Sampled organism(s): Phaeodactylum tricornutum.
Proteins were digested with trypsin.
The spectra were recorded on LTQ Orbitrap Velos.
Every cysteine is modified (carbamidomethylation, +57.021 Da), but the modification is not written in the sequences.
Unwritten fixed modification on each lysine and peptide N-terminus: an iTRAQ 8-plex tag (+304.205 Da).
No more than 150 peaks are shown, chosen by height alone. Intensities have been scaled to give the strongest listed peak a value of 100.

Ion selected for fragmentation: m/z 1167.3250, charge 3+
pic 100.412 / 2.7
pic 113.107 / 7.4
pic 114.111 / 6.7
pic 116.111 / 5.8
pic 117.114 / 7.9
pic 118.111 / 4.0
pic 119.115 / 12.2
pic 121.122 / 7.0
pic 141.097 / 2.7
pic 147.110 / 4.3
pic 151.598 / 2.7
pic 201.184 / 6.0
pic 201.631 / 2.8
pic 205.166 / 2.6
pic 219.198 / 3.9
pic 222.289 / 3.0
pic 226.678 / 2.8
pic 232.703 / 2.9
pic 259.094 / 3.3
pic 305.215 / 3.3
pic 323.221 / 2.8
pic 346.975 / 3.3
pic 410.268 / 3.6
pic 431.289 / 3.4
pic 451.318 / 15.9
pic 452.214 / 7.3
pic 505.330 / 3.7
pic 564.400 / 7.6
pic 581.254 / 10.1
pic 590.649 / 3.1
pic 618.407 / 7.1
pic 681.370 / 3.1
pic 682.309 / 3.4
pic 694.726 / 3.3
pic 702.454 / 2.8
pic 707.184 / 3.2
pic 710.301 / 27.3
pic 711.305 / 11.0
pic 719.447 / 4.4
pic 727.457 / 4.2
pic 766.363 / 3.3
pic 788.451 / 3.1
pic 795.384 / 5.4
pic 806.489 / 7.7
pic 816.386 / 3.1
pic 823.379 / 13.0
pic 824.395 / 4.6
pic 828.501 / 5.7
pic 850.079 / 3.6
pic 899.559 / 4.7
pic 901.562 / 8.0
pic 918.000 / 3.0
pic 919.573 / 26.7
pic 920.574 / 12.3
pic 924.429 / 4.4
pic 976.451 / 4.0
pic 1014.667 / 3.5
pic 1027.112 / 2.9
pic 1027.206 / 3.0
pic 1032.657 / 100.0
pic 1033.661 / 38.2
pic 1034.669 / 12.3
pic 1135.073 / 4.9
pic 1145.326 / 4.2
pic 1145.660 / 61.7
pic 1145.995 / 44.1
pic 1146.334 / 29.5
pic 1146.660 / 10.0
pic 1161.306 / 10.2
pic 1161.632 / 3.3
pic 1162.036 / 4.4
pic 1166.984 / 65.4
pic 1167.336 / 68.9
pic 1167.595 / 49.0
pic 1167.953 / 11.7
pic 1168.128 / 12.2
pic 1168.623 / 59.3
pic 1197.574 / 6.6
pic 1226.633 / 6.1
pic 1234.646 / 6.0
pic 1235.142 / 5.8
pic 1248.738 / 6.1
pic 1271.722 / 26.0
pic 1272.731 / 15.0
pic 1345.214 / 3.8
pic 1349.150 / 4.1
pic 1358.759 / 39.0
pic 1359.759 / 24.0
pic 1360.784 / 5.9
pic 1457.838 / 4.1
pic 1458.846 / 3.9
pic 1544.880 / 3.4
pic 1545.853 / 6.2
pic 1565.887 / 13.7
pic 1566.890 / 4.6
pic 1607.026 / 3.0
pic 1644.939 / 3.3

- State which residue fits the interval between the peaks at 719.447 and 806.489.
  Between the peaks lies a gap of 87.042, matching serine (S), for which the residue mass is 87.032.

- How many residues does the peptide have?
  A total of 26 residues.

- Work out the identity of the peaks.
  451.318 y1, 564.400 y2, 727.457 y3, 828.501 y4, 899.559 y5, 1271.722 y8, 1358.759 y9, 1457.838 y10, 1544.880 y11, 1234.646 y19++, 505.330 b2, 618.407 b3, 719.447 b4, 806.489 b5, 919.573 b6, 1032.657 b7, 901.562 b6-H2O, 1014.667 b7-H2O, 1161.306 precursor-H2O+++, 259.094 internal EE, 452.214 internal PPEQ, 581.254 internal PPEQE, 710.301 internal PPEQEE, 113.107 reporter ion, 114.111 reporter ion, 116.111 reporter ion, 117.114 reporter ion, 118.111 reporter ion, 119.115 reporter ion, 121.122 reporter ion, 711.305 internal PPEQEE isotope, 920.574 b6 isotope, 1033.661 b7 isotope, 1034.669 b7 2nd isotope, 1161.632 precursor-H2O+++ isotope, 1235.142 y19++ isotope, 1272.731 y8 isotope, 1359.759 y9 isotope, 1458.846 y10 isotope

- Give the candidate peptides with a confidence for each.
  TVITSLLPPEQEEITSVSPFQATYLK
P(correct): 99%
Runners-up: none in contention

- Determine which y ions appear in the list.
  y1, y2, y3, y4, y5, y8, y9, y10, y11 and y19.

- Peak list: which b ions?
  b2, b3, b4, b5, b6 and b7.

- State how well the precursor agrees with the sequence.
  We calculate m/z 1167.3180, so the error is +6.0 ppm.